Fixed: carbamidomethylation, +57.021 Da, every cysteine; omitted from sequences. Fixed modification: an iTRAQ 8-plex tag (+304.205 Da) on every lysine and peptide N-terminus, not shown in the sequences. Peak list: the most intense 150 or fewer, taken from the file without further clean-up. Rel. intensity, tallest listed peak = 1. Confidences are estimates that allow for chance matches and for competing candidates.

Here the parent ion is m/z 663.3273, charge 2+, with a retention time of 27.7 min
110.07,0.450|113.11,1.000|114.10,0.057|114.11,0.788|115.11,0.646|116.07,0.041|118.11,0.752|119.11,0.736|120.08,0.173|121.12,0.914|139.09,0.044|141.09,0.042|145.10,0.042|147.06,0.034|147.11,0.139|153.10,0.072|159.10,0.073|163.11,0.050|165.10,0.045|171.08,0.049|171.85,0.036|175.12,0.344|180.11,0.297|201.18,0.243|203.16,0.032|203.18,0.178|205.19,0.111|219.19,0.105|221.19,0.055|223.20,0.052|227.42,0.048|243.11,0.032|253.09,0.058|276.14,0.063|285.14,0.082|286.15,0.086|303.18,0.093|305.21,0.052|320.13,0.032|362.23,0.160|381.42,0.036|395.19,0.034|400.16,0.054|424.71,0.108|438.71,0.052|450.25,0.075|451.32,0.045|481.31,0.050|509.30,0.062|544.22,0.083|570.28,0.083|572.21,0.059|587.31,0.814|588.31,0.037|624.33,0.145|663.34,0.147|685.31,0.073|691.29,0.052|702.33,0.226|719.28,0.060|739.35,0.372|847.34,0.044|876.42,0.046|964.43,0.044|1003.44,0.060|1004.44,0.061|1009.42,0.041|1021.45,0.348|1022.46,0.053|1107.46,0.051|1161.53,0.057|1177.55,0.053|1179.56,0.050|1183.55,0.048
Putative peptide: GFDDHFQR [99%]
Share of listed intensity explained: 71%
Bonds covered: 7 of 7
Fragment annotation:
110.07	immonium H
113.11	reporter ion
114.11	reporter ion
115.11	reporter ion
118.11	reporter ion
119.11	reporter ion
121.12	reporter ion
175.12	y1
253.09	internal DH
276.14	internal FQ
285.14	internal HF
286.15	y2-17
303.18	y2
362.23	b1
400.16	internal DHF
438.71	b5(2+)
450.25	y3
481.31	a2
509.30	b2
570.28	y4-17
587.31	y4
588.31	y4 13C
624.33	b3
663.34	precursor(2+)
685.31	y5-17
702.33	y5
739.35	b4
876.42	b5
964.43	y7

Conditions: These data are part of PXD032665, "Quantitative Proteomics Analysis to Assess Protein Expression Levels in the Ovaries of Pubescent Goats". Sample source (organism): Capra hircus. The sample: strain: Anhui white goat; material: ovary; itraq mix: prepubertal and pubertal ovaries. Digested with trypsin. The instrument was Q Exactive HF.